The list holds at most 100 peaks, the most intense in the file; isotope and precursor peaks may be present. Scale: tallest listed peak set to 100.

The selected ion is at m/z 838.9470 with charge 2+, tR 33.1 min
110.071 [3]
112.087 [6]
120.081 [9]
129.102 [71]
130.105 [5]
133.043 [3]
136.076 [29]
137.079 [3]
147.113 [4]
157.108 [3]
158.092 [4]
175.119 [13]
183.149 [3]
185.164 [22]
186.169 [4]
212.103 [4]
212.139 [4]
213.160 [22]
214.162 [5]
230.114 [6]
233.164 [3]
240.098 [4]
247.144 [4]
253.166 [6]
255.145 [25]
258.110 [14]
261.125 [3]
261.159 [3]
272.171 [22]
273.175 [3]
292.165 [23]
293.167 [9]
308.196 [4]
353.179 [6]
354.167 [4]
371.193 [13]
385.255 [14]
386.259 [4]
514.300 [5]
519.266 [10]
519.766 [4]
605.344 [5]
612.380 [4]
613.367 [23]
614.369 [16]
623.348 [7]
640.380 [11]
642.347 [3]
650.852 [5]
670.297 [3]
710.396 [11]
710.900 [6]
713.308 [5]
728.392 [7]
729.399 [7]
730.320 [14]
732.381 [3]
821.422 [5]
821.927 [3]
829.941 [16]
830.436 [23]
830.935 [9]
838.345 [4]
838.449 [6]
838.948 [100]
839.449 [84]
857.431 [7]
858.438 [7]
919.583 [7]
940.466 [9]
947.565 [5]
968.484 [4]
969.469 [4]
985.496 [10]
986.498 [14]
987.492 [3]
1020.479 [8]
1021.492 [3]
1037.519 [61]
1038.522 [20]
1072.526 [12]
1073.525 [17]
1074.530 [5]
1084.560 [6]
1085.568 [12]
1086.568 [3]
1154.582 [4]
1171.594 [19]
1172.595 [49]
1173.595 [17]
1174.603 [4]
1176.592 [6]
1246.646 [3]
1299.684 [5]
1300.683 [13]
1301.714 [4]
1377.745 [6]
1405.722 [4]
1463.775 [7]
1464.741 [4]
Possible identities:
  QELLRPPLPGGSC[Carbamidomethyl]PR: 99%
Calculated monoisotopic mass: 1675.8828 Da
Mass error: -2.0 ppm
Precursor neutral mass: 1675.879 Da
Order taken from the database: Q1-E2, L4-R5, P7-L8, P9-S12
Fragment matches: R-NH3 immonium at 112.09, C(cam) immonium at 133.04, y1-H2O at 157.11, y1-NH3 at 158.09, y1 at 175.12, internal-PGG at 212.10, a2 at 230.11, b2-H2O at 240.10, y2-NH3 at 255.15, b2 at 258.11, y2 at 272.17, y2 M+1 at 273.18, internal-PPL at 308.20, b3-H2O at 353.18, b3-NH3 at 354.17, b3 at 371.19, b9-NH3++ at 514.30, y10++ at 519.27, y10++ M+1 at 519.77, a5 at 612.38, b12++ at 623.35, b5 at 640.38, y13++ at 710.40, y13++ M+1 at 710.90, y7-NH3 at 713.31, p-H2O++ at 829.94, p-NH3++ at 830.44, p-NH3++ M+1 at 830.94, p++ at 838.95, p++ M+1 at 839.45, y9 at 940.47, b8 at 947.57, y10 at 1037.52, y10 M+1 at 1038.52, y11-NH3 at 1176.59, b13 at 1405.72

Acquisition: Sample details: run type: standard. Fragmentation type: HCD. These are synthetic peptides, not a digest.